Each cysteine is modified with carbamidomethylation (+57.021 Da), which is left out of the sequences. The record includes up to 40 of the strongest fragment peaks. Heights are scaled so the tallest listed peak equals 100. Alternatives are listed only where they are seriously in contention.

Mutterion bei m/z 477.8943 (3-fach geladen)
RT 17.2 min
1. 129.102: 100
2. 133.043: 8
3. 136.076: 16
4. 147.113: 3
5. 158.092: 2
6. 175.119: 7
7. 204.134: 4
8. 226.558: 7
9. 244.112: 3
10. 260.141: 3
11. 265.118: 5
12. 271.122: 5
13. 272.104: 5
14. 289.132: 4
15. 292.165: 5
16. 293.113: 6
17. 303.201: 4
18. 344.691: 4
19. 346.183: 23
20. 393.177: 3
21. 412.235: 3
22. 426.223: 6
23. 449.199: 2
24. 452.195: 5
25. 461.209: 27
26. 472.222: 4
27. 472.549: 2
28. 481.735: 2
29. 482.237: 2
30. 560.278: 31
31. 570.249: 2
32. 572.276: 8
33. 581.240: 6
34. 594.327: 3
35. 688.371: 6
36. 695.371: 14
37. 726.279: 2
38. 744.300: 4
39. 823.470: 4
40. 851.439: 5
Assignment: CKYEYKVDGNR
Probability correct: 0.98
Mods: only the fixed ones
Intensity explained: 55%
Backbone bonds with an ion: 8 of 10
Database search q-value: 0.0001
Protein match: Dipeptidase, putative (Ferpe_1227, H9UCS2)
Location: 247-257
Organism: Fervidobacterium pennivorans
Identified fragments: 175.119: y1 | 346.183: y3 | 461.209: y4 | 560.278: y5 | 688.371: y6 | 344.691: y6²⁺ | 851.439: y7 | 426.223: y7²⁺ | 572.276: y9²⁺ | 289.132: b2 | 452.195: b3 | 581.240: b4 | 744.300: b5 | 158.092: y1-NH3 | 481.735: y8-H2O²⁺ | 271.122: b2-H2O | 272.104: b2-NH3 | 133.043: a1 | 472.222: p-NH3³⁺ | 265.118: int YE-CO | 292.165: int KY | 293.113: int YE | 136.076: immonium Y | 482.237: y8-H2O²⁺ 13C
Likely co-fragmented peptide: MKTYQVGK, charge 2, m/z 477.76; its peaks: 147.113: y1 | 204.134: y2 | 260.141: b2 | 303.201: y3 | 594.327: y5 | 695.371: y6 | 823.470: y7

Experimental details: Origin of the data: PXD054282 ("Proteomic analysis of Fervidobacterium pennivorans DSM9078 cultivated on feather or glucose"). Material from Fervidobacterium pennivorans DSM 9078 was analysed. Conditions of this sample: strain: DSM 9078; genome: CP003260. Digestion of the proteins employed trypsin. MS instrument: Orbitrap Exploris 480.